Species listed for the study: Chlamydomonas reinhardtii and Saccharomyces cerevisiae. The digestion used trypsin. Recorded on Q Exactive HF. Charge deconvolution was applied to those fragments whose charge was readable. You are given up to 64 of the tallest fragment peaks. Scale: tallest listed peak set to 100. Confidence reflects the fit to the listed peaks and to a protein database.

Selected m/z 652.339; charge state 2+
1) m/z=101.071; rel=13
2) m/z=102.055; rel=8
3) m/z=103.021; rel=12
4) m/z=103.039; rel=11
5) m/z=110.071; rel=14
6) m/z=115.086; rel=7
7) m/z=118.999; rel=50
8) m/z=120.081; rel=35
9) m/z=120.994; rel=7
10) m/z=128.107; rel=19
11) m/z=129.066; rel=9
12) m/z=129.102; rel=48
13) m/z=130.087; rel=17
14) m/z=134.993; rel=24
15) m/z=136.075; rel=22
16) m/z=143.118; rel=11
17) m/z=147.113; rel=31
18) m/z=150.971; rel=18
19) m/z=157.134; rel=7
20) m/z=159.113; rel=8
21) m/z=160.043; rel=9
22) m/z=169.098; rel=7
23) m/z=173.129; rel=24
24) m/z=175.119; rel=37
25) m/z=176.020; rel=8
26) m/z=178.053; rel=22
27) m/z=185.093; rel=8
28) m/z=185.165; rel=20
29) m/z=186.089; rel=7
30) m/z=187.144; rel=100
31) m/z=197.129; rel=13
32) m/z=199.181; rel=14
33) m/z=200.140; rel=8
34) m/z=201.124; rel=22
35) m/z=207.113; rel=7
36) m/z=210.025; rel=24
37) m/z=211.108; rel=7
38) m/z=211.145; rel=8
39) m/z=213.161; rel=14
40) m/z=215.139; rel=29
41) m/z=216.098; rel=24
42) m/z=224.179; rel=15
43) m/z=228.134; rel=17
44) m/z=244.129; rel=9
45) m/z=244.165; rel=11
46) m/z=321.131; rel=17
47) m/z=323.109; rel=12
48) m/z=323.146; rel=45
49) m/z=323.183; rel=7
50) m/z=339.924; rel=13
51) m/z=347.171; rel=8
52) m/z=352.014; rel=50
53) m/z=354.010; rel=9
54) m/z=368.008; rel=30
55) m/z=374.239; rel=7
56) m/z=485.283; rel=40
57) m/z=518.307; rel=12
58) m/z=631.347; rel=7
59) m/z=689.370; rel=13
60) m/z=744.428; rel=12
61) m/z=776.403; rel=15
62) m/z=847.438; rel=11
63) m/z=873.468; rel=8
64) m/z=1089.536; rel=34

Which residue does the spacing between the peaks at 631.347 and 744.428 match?
Observed 113.081, residue mass 113.084, matched to leucine or isoleucine (L/I).

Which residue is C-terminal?
Lysine [K].

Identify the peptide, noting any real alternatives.
TLSEEIEQLNK (secure)

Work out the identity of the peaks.
101.07 Imm-Q, 102.06 Imm-E, 129.10 y1-H2O, 130.09 y1-NH3, 147.11 y1, 187.14 a2, 197.13 b2-H2O, 215.14 b2, 244.13 y2-NH3, 374.24 y3, 631.35 y5, 744.43 y6, 873.47 y7, 1089.54 y9

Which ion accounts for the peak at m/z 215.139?
At m/z 215.139: b2, corresponding to the first 2 residues (TL), charge 1+.

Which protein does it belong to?
Kinetochore protein SLK19 (SLK19, Q08581, Saccharomyces cerevisiae), residues 790 to 800.

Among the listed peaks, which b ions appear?
b2.

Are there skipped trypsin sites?
No missed cleavages.